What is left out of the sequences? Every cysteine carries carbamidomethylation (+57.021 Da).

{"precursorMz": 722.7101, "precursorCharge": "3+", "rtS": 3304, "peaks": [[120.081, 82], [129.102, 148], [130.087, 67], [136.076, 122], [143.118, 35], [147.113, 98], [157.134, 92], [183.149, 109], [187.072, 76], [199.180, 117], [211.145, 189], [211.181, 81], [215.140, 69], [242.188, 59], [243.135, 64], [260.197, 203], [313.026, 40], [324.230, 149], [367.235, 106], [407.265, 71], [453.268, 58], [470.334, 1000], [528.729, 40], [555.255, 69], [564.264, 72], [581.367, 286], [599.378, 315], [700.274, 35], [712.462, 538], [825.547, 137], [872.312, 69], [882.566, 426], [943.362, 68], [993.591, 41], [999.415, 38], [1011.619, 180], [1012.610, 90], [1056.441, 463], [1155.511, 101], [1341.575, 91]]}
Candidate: ALGNHEFDN(deam)GVEGLIEPLLK (85%); or ALGN(deam)HEFDNGVEGLIEPLLK (15%)
The doubt is over which residue is modified.
Mods: deamidation on N9 | Elemental formula: C97H152N24O32 | Mass error: +3.7 ppm | Intensity explained: 82% | From protein: 5'-nucleotidase (NT5E, P21589) | Protein's organism: Homo sapiens | Observed mass: 2165.108 Da | Order not fixed by the main ion series: A1-N9, P17-L18
What each peak is under the best match: 147.113 is y1 +K, 260.197 is y2 +L, 470.334 is y4 +PL, 599.378 is y5 +E, 712.462 is y6 +I, 825.547 is y7 +L, 882.566 is y8 +G, 1011.619 is y9 +E, 999.415 is b9, 1056.441 is b10 +G, 528.729 is b10(2+), 1155.511 is b11 +V, 1341.575 is b13 +EG, 129.102 is y1-18, 130.087 is y1-17, 242.188 is y2-18, 581.367 is y5-18, 157.134 is a2, 183.149 is int(PL-28), 187.072 is int(EG), 211.145 is int(PL), 215.140 is int(IE-28), 243.135 is int(IE), 324.230 is int(PLL), 120.081 is immonium F

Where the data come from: Biological source: Homo sapiens. MS2 fragmentation method: HCD.